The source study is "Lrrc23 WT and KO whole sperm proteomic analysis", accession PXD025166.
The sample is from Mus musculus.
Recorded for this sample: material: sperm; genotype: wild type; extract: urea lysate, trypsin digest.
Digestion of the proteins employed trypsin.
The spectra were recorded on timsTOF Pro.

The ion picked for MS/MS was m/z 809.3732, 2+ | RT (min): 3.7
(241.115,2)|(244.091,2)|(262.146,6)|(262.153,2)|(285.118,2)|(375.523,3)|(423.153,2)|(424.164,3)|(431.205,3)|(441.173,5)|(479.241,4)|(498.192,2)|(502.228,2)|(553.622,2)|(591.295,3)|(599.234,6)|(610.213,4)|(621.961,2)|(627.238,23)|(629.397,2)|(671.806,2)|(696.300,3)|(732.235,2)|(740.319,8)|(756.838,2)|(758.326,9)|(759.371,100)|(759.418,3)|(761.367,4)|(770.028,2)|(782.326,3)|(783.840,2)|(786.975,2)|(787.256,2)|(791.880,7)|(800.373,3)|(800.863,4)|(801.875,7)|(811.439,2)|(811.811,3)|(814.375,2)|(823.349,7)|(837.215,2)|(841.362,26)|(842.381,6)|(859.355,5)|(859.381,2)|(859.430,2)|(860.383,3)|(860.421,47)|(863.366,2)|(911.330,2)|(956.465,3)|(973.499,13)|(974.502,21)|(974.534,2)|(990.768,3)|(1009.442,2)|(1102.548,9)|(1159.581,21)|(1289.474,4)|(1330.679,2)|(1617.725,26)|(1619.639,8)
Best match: [+57.0215]-EGSQGELTPANSQSR 40%; else E[+57.0215]GSQGELTPANSQSR 25%
Observed mass: 1616.732 Da
Labelled peaks for the first candidate:
  244.09 b(2)
  262.15 y(2)
  441.17 b(4)-H2O
  498.19 b(5)-H2O
  591.30 y(5)
  627.24 b(6)-H2O
  740.32 b(7)-H2O
  758.33 b(7)
  759.37 y(7)
  800.37 precursor-H2O++
  800.86 precursor-NH3++
  841.36 b(8)-H2O
  859.38 b(8)
  860.42 y(8)
  956.47 y(9)-NH3
  973.50 y(9)
  1009.44 b(10)-H2O
  1102.55 y(10)
  1159.58 y(11)